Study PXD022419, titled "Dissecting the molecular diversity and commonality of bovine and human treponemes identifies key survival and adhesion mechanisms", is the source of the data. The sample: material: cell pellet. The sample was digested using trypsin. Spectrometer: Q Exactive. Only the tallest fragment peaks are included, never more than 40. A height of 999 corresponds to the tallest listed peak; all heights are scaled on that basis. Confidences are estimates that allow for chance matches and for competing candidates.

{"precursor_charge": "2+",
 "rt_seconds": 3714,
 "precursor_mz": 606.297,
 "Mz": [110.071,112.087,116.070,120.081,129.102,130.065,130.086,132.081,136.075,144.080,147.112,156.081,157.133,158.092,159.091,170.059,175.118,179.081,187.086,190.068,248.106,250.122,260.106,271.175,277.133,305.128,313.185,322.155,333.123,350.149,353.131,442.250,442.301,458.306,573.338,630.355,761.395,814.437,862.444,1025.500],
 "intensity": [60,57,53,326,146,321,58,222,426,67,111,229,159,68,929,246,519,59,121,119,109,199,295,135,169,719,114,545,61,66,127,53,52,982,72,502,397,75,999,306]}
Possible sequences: {"WYTMGDGLLR": "firm, 99%"}
PTMs: none
Calculated monoisotopic mass: 1210.5805 Da
Explained intensity: 58%
Bond coverage: 7 of 9
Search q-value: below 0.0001
Fragment assignments:
| m/z | ion |
|---|---|
| 112.09 | imm(R-NH3) |
| 136.08 | imm(Y) |
| 158.09 | y(1)-NH3 |
| 159.09 | imm(W) |
| 175.12 | y(1) |
| 271.18 | y(2)-NH3 |
| 322.16 | a(2) |
| 350.15 | b(2) |
| 458.31 | y(4) |
| 573.34 | y(5) |
| 630.36 | y(6) |
| 761.40 | y(7) |
| 862.44 | y(8) |
| 1025.50 | y(9) |